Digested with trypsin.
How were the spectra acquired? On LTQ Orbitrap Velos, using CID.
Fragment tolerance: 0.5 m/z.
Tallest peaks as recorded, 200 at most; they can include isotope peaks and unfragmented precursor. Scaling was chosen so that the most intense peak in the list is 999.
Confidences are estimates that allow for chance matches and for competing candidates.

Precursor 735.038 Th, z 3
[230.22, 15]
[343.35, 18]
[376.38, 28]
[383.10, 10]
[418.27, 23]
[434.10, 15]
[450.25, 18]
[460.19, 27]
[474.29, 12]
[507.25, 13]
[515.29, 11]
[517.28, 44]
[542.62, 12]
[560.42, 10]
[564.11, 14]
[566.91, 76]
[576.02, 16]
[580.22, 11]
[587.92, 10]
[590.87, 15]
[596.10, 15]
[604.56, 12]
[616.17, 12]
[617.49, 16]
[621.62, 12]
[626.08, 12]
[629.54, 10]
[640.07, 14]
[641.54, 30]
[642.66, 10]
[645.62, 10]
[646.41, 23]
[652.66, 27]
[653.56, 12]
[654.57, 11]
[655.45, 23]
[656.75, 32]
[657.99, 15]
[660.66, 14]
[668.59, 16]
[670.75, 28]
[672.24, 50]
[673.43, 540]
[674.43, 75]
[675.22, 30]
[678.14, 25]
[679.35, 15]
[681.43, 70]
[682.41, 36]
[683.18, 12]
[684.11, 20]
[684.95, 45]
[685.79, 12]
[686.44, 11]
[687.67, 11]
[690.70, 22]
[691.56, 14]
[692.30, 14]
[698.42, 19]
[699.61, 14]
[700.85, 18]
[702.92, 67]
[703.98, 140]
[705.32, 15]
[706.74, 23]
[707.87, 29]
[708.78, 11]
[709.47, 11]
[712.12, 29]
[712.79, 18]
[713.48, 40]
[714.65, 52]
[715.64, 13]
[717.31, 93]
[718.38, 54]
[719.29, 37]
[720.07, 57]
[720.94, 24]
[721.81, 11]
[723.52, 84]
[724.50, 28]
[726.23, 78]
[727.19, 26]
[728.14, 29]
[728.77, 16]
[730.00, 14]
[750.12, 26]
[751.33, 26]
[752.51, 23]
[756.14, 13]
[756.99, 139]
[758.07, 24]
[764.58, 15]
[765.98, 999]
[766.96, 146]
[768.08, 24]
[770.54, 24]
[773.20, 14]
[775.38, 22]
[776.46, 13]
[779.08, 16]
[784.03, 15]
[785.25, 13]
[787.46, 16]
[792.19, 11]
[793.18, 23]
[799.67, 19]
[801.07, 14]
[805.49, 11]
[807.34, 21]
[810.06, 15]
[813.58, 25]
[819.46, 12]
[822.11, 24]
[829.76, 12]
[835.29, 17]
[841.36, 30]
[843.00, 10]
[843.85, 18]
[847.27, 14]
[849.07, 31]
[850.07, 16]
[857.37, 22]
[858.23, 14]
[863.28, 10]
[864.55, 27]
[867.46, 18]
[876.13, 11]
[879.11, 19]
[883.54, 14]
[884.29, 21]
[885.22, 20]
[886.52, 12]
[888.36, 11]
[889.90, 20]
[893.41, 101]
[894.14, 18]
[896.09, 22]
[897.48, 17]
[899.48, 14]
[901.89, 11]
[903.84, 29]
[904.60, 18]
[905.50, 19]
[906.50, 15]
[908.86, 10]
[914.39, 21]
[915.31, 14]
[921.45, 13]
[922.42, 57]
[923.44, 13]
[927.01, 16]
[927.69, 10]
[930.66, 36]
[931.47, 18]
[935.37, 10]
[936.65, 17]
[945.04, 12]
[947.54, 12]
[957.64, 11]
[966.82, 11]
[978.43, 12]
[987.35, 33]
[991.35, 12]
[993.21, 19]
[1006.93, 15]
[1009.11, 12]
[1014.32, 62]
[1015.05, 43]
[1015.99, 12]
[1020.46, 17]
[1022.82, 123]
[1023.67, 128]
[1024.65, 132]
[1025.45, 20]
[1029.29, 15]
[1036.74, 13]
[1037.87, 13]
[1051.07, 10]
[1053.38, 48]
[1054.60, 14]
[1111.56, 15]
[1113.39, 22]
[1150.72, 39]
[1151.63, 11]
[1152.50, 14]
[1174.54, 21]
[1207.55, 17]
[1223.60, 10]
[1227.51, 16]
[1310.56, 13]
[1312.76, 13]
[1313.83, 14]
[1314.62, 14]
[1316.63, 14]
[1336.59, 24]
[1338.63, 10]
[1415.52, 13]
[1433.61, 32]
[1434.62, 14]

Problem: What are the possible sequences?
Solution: [+229.1629]-GATTLPPPSVMM[+15.9949]EEVNER (high)

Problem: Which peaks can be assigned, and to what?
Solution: y3 (418.27) | y4 (517.28) | y5 (646.41) | b5-18 (655.45) | b5 (673.43) | b5 isotope (674.43) | y12^2+ (717.31) | y13-18^2+ (756.99) | y13^2+ (765.98) | y6 (775.38) | y6 isotope (776.46) | b15^2+ (893.41) | y7 (922.42) | y7 isotope (923.44) | b17^2+ (1015.05) | a9 (1023.67) | y8 (1053.38) | b10 (1150.72) | b10 isotope (1151.63) | y11 (1336.59) | y12 (1433.61) | y12 isotope (1434.62)